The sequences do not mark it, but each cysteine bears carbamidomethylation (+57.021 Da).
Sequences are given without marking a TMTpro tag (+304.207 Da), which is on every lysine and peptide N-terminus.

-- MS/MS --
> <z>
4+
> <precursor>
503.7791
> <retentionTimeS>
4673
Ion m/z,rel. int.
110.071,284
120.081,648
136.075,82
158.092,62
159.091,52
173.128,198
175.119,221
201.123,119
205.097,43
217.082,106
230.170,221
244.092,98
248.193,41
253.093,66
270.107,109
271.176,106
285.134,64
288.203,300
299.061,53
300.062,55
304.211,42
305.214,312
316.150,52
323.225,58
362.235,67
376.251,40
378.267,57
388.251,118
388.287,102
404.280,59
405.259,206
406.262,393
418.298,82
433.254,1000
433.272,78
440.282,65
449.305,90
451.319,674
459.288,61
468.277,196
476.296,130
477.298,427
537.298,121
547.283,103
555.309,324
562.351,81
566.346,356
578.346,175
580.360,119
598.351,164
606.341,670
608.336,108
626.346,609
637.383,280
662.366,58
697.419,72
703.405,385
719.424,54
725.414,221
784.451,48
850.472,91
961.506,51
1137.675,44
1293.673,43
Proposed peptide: TAELSLDQFHDK [99%]
Mods: only the fixed ones | Formula: C77[13C]14H144N18[15N]4O28 | Monoisotopic mass: 2011.0872 Da | Precursor mass error: +0.1 ppm | Share of listed intensity explained: 43% | Backbone bonds with an ion: 9 of 11 | Measured neutral mass: 2011.087 Da | Stretches of unproven order: S5-L6, D7-Q8
Identified fragments: 110.071 [immonium H]; 120.081 [immonium F]; 305.214 [tag ion]; 316.150 [internal SLD]; 378.267 [a_1]; 406.262 [b_1]; 449.305 [a_2]; 451.319 [y_1]; 459.288 [b_2-H2O]; 477.298 [b_2]; 547.283 [y_6²⁺]; 566.346 [y_2]; 578.346 [a_3]; 606.341 [b_3]; 703.405 [y_3]; 719.424 [b_4]; 850.472 [y_4]; 961.506 [y_5-NH3]; 1293.673 [y_8]

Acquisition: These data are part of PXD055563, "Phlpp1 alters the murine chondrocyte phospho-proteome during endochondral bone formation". The sample under study is from Mus musculus. Conditions of this sample: material: chondrocytes; extract: total protein (unenriched); fraction: 01. The digesting enzyme was trypsin. Spectrometer: Orbitrap Fusion Lumos.